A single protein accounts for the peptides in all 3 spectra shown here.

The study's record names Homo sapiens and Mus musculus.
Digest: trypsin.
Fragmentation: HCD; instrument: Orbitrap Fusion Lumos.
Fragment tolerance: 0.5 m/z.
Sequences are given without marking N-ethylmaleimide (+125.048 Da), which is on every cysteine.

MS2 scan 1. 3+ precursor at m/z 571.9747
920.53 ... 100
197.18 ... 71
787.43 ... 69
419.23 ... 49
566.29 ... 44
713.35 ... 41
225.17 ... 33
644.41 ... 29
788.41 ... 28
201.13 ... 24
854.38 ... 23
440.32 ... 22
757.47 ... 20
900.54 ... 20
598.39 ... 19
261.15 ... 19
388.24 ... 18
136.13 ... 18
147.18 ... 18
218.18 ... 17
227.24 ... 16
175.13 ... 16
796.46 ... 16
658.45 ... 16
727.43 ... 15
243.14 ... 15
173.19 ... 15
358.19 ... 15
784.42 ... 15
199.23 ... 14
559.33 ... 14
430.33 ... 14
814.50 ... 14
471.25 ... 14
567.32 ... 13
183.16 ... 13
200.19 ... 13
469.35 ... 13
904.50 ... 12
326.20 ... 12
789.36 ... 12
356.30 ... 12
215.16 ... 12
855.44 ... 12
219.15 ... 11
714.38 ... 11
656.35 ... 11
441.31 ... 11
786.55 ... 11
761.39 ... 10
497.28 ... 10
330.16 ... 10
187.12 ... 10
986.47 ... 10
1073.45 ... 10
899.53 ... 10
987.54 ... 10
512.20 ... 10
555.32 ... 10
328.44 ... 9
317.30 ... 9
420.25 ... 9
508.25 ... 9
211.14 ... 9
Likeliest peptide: KNILEESLCELVAK (prob. 0.99)
Identified fragments: 147.18 = y1+, 201.13 = y2-NH3+, 215.16 = a2+, 218.18 = y2+, 225.17 = b2-H2O+, 243.14 = b2+, 317.30 = y3+, 356.30 = b3+, 430.33 = y4+, 469.35 = b4+, 559.33 = y5+, 566.29 = parent-H2O+++, 598.39 = b5+, 727.43 = b6+, 784.42 = b13++ or y13-H2O++, 787.43 = y6+, 788.41 = y6+ iso1, 796.46 = b7-H2O+, 814.50 = b7+, 900.54 = y7+

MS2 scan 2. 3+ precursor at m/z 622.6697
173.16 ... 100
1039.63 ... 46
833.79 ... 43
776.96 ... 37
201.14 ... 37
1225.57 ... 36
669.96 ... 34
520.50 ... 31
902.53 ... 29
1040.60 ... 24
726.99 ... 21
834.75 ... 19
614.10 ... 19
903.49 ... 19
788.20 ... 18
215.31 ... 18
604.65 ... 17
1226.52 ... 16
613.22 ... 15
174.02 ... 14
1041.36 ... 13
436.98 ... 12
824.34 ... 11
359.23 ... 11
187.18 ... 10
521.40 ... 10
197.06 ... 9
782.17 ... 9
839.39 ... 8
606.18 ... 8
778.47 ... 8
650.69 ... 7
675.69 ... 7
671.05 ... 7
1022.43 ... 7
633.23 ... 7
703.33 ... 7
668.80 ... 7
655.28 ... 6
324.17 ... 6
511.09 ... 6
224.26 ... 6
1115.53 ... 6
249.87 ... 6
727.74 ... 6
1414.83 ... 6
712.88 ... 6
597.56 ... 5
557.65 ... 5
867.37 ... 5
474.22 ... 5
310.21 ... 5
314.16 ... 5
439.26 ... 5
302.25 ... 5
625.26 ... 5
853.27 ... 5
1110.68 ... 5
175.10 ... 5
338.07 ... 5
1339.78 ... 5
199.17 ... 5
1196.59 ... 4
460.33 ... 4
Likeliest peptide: SLLTLLWHCSLDALR (prob. 0.99)
Identified fragments: 173.16 = a2+, 201.14 = b2+, 314.16 = b3+, 359.23 = y3+, 474.22 = y4+, 520.50 = y8++, 604.65 = y9-H2O++ or y9-NH3++, 613.22 = y9++, 669.96 = y10++, 776.96 = y12++, 833.79 = y13++, 902.53 = y7+, 903.49 = y7+ iso1, 1022.43 = y8-NH3+, 1039.63 = y8+, 1040.60 = y8+ iso1, 1225.57 = y9+, 1226.52 = y9+ iso1

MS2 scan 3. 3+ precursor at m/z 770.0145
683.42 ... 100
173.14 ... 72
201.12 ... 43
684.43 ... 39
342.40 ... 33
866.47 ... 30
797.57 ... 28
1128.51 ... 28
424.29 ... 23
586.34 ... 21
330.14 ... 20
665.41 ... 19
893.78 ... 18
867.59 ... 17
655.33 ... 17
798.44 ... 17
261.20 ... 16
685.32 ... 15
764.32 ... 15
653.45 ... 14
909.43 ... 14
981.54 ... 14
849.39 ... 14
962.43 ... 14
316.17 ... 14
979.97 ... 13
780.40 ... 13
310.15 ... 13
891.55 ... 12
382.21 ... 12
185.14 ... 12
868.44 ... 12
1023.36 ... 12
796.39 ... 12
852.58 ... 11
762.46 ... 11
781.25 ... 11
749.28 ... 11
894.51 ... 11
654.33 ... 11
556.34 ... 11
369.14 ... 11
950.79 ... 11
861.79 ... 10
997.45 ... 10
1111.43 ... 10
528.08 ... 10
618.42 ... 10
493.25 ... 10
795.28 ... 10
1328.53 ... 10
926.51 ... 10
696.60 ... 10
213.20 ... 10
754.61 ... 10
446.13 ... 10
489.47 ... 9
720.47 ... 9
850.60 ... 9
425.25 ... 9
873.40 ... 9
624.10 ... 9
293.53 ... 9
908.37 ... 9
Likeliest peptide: SLEYCSTASIDSENPPDLNK (prob. 0.99)
Identified fragments: 173.14 = a2+, 201.12 = b2+, 261.20 = y2+, 330.14 = b3+, 342.40 = y6++, 493.25 = b4+, 586.34 = y5+, 683.42 = y6+, 684.43 = y6+ iso1, 764.32 = parent-H2O+++, 780.40 = y7-NH3+ or a6+, 797.57 = y7+, 798.44 = y7+ iso1, 861.79 = b15++, 908.37 = y16++, 909.43 = b7+, 926.51 = y8+, 962.43 = b8-H2O+, 1128.51 = y10+, 1328.53 = y12+

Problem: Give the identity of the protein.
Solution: DNA-dependent protein kinase catalytic subunit (PRKDC, P78527, Homo sapiens).